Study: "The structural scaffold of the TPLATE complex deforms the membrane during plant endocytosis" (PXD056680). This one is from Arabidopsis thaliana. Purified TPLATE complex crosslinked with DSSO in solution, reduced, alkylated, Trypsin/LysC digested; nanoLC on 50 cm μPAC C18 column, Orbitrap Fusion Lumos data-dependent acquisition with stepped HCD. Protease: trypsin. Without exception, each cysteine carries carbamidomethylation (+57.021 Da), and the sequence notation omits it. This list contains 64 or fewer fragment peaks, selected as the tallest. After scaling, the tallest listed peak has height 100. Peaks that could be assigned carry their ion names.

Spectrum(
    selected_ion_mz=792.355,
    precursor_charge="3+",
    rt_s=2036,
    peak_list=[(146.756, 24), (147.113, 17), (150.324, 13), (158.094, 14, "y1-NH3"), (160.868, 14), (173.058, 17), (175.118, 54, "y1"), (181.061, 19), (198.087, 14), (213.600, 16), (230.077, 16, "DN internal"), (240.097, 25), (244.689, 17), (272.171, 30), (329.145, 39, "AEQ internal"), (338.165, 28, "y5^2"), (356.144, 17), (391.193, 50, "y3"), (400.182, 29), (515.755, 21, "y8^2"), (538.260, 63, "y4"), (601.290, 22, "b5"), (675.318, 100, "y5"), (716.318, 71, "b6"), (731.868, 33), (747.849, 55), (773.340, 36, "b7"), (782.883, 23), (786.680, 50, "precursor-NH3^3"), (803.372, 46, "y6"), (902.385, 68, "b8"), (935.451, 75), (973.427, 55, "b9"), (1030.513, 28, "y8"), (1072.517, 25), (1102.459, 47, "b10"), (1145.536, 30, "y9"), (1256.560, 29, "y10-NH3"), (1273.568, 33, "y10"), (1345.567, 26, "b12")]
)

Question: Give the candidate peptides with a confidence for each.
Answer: SRDLEDGEAEQDNLQHFSER, 99%

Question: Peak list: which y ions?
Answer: y1, y3, y4, y5, y6, y8, y9 and y10.

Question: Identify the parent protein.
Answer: Histone deacetylase interacting domain-containing protein (AN1_LOCUS22272, A0A654G167), residues 283 to 302.

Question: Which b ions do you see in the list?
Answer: b5, b6, b7, b8, b9, b10 and b12.

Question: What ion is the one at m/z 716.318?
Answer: Peak m/z 716.318 -> b6: the first 6 residues (SRDLED), charge 1+.